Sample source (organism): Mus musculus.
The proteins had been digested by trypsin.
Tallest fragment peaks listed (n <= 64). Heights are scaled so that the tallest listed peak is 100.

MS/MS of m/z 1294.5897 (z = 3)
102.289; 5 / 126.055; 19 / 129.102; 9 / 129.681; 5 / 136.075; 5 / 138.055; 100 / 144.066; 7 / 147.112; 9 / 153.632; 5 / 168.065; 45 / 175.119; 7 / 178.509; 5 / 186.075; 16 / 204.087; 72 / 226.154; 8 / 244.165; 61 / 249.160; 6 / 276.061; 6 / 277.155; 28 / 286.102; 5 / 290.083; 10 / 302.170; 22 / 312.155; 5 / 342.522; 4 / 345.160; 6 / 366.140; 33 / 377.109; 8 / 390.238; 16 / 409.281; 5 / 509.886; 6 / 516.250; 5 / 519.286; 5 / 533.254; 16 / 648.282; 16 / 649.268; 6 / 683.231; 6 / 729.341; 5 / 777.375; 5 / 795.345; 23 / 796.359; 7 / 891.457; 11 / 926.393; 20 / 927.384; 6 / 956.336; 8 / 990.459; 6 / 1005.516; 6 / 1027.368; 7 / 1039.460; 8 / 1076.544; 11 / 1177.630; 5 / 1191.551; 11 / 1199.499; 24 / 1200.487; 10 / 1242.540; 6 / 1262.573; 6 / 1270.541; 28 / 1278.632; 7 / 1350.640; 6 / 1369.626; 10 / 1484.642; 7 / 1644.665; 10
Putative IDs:
#1 YLILC(cam)EVNADSLLDTSLDTTC(cam)DVAC(cam)LMFDSSDPK [99%]
Molecular formula: C164H261N39O61S4
Calculated monoisotopic mass: 3880.7403 Da
Precursor mass error: +1.8 ppm
Bond coverage: 18 of 33
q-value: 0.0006
Neutral mass: 3880.747 Da
Peak annotations:
129.102: y1-18
136.075: Y immonium
147.112: y1
226.154: y2-18
244.165: y2
249.160: a2
277.155: b2
302.170: int TSL
345.160: int AC(cam)L
377.109: int TC(cam)D
390.238: b3
516.250: int ILC(cam)E
533.254: y5
648.282: y6
795.345: y7
891.457: b7
926.393: y8
1005.516: b8
1039.460: y9
1076.544: b9
1191.551: b10
1199.499: y10
1270.541: y11
1369.626: y12
1484.642: y13
1644.665: y14